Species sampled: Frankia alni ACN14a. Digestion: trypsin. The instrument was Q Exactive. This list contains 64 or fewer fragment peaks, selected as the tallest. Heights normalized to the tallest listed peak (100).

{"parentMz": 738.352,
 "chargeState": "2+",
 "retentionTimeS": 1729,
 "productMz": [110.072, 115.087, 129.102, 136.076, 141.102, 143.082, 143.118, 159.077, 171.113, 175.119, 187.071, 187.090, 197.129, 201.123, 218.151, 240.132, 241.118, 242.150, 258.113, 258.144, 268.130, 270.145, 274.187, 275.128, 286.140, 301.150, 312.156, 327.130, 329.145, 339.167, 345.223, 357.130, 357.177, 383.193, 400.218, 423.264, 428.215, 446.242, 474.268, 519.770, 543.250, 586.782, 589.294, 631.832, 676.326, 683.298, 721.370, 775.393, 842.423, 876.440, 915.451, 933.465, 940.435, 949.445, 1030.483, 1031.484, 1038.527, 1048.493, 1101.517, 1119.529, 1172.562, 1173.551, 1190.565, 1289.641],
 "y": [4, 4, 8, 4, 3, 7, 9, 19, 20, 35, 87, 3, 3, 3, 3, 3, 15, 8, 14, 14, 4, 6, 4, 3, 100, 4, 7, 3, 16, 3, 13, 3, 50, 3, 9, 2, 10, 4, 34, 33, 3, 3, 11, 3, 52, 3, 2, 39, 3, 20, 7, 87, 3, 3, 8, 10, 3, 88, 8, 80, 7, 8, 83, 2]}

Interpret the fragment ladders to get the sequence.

The 2+ precursor ion, m/z 738.352, has neutral mass 1474.689 Da.

y series (read from the C-terminus; start 19.018, water plus a proton):
y1 175.119: +156.101 = R
y2 274.187: +99.068 = V
y3 345.223: +71.036 = A
y4 474.268: +129.045 = E
y5 589.294: +115.026 = D
y6 676.326: +87.032 = S
y7 775.393: +99.067 = V
y8 876.440: +101.047 = T
y9 933.465: +57.025 = G
y10 1048.493: +115.028 = D
y11 1119.529: +71.036 = A
y12 1190.565: +71.036 = A
y13 1289.641: +99.076 = V
Interval from the last y ion to the full peptide (MH+): 186.06 = possibly A + D, or E + G

b series read N-terminus first; origin at a proton (1.007):
b 187.071: +186.064 = possibly W, or A + D, or E + G
b 286.140: +99.069 = V
b 357.177: +71.037 = A
b 428.215: +71.038 = A

From these steps alone: [186.064 Da]VAADGTVSDEAVR.

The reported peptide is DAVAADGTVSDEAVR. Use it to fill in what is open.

Gap 186.064 -> DA (186.064)
Its calculated mass is 1474.690 Da, and the precursor gives 1474.689.

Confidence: confident
Annotation: 175.119 = y1 | 274.187 = y2 | 345.223 = y3 | 474.268 = y4 | 589.294 = y5 | 676.326 = y6 | 775.393 = y7 | 876.440 = y8 | 933.465 = y9 | 1048.493 = y10 | 1119.529 = y11 | 1190.565 = y12 | 1289.641 = y13 | 187.071 = b2 | 286.140 = b3 | 357.177 = b4 | 428.215 = b5 | 915.451 = y9-H2O | 1030.483 = y10-H2O | 1101.517 = y11-H2O | 1172.562 = y12-H2O | 586.782 = y12-H2O^2+ | 268.130 = b3-H2O | 339.167 = b4-H2O | 683.298 = b8-H2O | 159.077 = a2 | 258.144 = a3 | 400.218 = a5 | 115.087 = internal AA-CO | 143.082 = internal AA | 143.118 = internal AV-CO | 171.113 = internal AV | 201.123 = internal TV | 242.150 = internal AVA | 1031.484 = y10-H2O M+1